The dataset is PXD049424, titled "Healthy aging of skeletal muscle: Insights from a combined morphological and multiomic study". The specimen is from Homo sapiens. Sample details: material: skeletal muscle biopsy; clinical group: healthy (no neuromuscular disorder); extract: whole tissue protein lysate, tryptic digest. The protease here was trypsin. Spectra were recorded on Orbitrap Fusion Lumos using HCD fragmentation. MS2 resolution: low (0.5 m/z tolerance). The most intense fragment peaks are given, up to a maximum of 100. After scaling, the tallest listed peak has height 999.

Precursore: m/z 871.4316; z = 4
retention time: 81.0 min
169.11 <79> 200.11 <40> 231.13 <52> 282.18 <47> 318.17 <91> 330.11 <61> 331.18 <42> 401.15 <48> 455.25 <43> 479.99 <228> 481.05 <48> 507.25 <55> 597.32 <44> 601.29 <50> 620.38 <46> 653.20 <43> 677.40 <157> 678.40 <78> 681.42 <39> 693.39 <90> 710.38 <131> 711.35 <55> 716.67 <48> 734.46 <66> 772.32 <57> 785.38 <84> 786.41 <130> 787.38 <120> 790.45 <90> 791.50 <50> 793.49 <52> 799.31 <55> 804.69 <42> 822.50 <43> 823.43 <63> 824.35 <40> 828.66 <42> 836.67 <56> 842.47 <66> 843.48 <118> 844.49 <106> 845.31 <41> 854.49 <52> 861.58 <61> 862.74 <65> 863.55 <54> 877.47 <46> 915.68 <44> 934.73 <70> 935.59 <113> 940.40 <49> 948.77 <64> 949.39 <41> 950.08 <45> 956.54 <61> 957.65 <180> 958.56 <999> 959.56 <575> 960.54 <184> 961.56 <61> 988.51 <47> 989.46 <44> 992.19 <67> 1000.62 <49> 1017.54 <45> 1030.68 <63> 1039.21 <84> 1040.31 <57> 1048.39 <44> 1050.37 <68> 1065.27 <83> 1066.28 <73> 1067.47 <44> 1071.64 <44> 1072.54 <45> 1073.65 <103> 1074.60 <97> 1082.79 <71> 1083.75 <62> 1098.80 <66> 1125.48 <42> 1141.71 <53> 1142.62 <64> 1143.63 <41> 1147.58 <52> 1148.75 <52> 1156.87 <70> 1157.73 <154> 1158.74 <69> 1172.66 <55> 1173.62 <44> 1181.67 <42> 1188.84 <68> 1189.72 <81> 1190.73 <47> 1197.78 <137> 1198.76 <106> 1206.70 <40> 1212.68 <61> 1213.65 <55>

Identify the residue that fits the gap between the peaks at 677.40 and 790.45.
Taking the difference yields 113.05, in agreement with leucine or isoleucine (L/I), residue mass 113.08.

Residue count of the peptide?
Peptide length = 32 residues.

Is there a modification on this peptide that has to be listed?
No, none to report.

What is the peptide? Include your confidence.
QSHMLLIEDMTKEDAGNYSFTIPALGLSTSGR
How sure: very high, 99%
Lower-ranked matches: nothing close

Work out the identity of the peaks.
479.99 → y10^2+
507.25 → y5
597.32 → b5
620.38 → y6
677.40 → y7
678.40 → y7 isotope
693.39 → b6-17
710.38 → b6
711.35 → b6 isotope
785.38 → y15^2+
790.45 → y8
791.50 → y8 isotope
823.43 → b7
824.35 → b7 isotope
843.48 → y9-18
861.58 → y9
957.65 → b17^2+
958.56 → y10
959.56 → y10 isotope
1039.21 → b18^2+
1071.64 → y11
1073.65 → b19-18^2+
1172.66 → y12
1173.62 → y12 isotope
1197.78 → b21-18^2+

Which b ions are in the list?
b5, b6, b7, b17 and b18.

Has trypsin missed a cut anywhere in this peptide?
Total missed: 1 (after K12).

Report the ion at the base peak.
m/z 958.56 is identified as y10, representing the last 10 residues (PALGLSTSGR), charge 1+.